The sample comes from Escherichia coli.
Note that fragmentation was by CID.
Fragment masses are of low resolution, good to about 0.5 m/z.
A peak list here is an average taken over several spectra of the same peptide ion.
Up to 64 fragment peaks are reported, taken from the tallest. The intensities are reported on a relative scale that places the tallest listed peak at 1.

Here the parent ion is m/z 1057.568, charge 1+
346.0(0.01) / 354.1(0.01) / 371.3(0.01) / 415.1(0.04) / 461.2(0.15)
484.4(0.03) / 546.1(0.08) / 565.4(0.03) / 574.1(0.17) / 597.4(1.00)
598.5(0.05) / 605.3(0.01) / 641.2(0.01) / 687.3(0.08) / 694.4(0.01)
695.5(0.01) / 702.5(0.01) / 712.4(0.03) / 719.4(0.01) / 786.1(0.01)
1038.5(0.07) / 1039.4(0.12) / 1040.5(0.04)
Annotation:
597.4: y5+
574.1: b5+
461.2: b4+
1039.4: p-H2O+
546.1: a5+
687.3: b6+
598.5: y5+ isotope
712.4: y6+
484.4: y4+
Hits:
* Q[-17.0265]YADIIVPR (99%)
Elemental formula: C49H76N12O14
Taxon: Escherichia coli
Residues the ladder does not order: Q1-A3, V7-R9